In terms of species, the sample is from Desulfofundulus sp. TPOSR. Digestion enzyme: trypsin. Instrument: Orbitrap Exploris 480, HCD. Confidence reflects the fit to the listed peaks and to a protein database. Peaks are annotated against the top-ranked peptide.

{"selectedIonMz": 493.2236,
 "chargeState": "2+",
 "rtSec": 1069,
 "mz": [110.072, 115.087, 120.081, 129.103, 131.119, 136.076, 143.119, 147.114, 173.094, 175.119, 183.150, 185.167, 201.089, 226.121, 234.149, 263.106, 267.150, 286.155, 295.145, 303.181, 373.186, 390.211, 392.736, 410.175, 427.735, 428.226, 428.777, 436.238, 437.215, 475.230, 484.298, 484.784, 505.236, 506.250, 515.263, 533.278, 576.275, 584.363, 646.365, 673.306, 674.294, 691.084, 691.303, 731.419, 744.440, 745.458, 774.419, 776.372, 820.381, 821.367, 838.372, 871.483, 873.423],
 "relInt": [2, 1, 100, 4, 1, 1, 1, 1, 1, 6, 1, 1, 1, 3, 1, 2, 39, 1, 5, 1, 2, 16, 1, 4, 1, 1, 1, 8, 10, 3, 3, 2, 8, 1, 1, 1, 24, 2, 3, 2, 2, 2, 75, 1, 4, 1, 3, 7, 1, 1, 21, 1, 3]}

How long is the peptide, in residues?
8 residues in total.

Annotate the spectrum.
120.081 is F immonium, 175.119 is y1, 263.106 is internal-FD, 267.150 is a2, 286.155 is y2-17, 295.145 is b2, 303.181 is y2, 373.186 is y3-17, 390.211 is y3, 410.175 is b3, 505.236 is y4, 576.275 is y5, 691.303 is y6, 838.372 is y7

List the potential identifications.
FFDADSQR (high, 99%)

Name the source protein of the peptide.
Transcription-repair-coupling factor (mfd, A0A1M6CV86, Desulfofundulus thermosubterraneus), residues 206 to 213.

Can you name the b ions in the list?
b2 and b3.